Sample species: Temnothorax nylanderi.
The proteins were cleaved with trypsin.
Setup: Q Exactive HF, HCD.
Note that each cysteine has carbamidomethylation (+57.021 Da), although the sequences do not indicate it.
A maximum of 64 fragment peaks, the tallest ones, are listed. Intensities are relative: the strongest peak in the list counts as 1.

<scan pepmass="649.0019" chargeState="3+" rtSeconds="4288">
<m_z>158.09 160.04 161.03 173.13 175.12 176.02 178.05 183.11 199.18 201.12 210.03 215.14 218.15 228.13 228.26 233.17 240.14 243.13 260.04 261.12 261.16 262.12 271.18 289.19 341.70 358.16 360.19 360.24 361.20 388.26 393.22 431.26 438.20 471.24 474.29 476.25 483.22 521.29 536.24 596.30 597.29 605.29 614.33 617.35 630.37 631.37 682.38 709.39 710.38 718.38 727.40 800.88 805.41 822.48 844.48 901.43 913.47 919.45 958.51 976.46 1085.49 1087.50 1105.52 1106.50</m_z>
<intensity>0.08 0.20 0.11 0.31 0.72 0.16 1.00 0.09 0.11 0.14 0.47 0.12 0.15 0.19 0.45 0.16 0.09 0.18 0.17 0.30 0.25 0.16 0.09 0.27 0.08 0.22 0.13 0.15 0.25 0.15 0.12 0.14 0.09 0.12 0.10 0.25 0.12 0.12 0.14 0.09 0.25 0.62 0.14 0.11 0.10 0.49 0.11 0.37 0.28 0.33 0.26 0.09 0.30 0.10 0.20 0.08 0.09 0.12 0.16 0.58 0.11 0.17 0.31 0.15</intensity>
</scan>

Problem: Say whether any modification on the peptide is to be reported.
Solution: Modifications to report: none.

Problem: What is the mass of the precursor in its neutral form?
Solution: Evaluating 3 × (m/z − 1.00728) gives 1943.984 Da.

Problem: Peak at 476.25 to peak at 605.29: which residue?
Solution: A residue mass of 129.04, that of glutamate (E), matches the observed gap of 129.04.

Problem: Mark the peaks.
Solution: 175.12 [y1+ +R], 476.25 [y4+ +DVS], 605.29 [y5+ +E], 718.38 [y6+ +L], 805.41 [y7+ +S], 919.45 [y8+ +N], 976.46 [y9+ +G], 1105.52 [y10+ +E], 614.33 [b5+], 727.40 [b6+ +I], 158.09 [y1-NH3+], 901.43 [y8-H2O+], 1087.50 [y10-H2O+], 240.14 [b2-NH3+], 483.22 [b4-H2O+], 596.30 [b5-H2O+], 597.29 [b5-NH3+], 709.39 [b6-H2O+], 710.38 [b6-NH3+], 822.48 [b7-H2O+], 358.16 [int(DEL)], 471.24 [int(DELI)]

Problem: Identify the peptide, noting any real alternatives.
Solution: QKDELIIEGNSLEDVSR, probability 99%